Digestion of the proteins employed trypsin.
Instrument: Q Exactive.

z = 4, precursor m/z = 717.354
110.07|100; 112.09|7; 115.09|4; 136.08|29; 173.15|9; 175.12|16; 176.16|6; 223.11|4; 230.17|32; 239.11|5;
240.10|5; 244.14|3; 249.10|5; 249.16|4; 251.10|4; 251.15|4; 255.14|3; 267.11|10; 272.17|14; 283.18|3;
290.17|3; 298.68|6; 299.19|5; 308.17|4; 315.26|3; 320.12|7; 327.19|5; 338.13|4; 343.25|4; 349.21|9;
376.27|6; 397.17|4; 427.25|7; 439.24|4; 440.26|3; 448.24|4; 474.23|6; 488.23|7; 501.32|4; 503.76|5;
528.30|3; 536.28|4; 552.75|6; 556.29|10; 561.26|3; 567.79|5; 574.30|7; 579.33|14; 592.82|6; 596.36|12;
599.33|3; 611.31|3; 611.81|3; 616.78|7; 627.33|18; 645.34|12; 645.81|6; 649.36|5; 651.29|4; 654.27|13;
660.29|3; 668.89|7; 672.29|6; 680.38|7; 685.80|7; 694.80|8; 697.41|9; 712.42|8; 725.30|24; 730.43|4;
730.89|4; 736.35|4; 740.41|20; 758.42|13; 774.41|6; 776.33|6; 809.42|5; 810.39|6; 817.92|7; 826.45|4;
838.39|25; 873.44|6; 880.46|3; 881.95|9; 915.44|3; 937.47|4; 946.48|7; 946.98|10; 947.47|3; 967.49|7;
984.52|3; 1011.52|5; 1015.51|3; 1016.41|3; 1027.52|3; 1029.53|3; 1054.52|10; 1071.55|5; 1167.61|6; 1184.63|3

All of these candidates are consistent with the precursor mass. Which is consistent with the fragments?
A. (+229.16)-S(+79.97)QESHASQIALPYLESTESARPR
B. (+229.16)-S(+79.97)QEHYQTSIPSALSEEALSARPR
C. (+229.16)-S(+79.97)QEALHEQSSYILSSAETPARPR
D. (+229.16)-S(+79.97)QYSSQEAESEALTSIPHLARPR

Select C ((+229.16)-S(+79.97)QEALHEQSSYILSSAETPARPR). b and y ions that find a matching peak: 4 for A, 4 for B, 26 for C and 3 for D.

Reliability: 99%
Explained peaks:
  110.07 immonium H
  230.17 tag ion
  136.08 immonium Y
  838.39 b5
  725.30 b4
  740.41 b5-H3PO4
  627.33 b4-H3PO4
  175.12 y1
  579.33 y5-NH3
  272.17 y2
  654.27 b3
  596.36 y5
  1054.52 y10-NH3
  946.98 y17++ 13C
  267.11 int. HE
  556.29 b3-H3PO4
  881.95 y16++
  697.41 y6
  349.21 y6++
  694.80 b10-H2O++
  112.09 immonium R-NH3
  967.49 y9-NH3
  320.12 int. SSY-H2O
  488.23 b6++
  427.25 b2-H3PO4
  616.78 b8++
  817.92 y15++
  946.48 y17++
  680.38 y6-NH3
  1167.61 y11-NH3
  810.39 a5
  592.82 y11++
  552.75 b7++
  776.33 b11-H2O++
  873.44 y16-NH3++
  774.41 y14++
  298.68 y5++
  567.79 b8-H3PO4++
  503.76 b7-H3PO4++
  1071.55 y10
  239.11 int. HE-CO
  809.42 y7-NH3
  249.10 int. HE-H2O
  649.36 y12++
  439.24 b6-H3PO4++
  730.89 y13++
  397.17 b1
  251.15 int. LH
  536.28 y10++
  251.10 int. SY
  937.47 y17-H2O++
  736.35 b11-H3PO4++
  223.11 int. SY-CO
  338.13 int. SSY
  826.45 y7
  651.29 b9-H2O++
  255.14 y2-NH3
  984.52 y9
  880.46 y8-NH3
  660.29 b9++
  611.81 b9-H3PO4++ 13C
  290.17 y5-NH3++
  1184.63 y11
  611.31 b9-H3PO4++